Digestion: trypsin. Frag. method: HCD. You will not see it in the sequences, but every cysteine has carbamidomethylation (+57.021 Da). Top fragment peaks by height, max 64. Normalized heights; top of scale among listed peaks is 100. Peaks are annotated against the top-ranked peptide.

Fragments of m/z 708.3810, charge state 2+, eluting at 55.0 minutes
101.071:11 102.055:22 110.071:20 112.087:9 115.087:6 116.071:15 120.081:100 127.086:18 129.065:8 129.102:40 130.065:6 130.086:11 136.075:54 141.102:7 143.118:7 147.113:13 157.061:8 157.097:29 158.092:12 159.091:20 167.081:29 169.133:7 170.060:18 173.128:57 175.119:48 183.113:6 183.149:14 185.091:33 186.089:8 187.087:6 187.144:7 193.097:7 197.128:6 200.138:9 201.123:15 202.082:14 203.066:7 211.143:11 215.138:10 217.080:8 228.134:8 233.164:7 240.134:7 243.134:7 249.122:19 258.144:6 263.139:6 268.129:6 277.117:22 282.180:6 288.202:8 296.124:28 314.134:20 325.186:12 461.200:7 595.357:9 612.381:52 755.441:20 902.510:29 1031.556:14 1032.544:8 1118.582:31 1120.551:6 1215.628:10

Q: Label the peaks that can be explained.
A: 175.119 y_1, 288.202 y_2, 612.381 y_5, 755.441 y_6, 902.510 y_7, 1031.556 y_8, 1118.582 y_9, 1215.628 y_10, 201.123 b_2, 158.092 y_1-NH3, 595.357 y_5-NH3, 183.113 b_2-H2O, 173.128 a_2, 296.124 internal PSE-H2O, 314.134 internal PSE, 325.186 internal PIN, 461.200 internal PSEF, 102.055 immonium E, 112.087 immonium R-NH3, 120.081 immonium F

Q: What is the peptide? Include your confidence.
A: SLPSEFE(me)PINLR (90%)

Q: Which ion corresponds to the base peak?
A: m/z 120.081 represents immonium F, namely the immonium ion of phenylalanine.

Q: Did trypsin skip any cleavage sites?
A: No missed sites.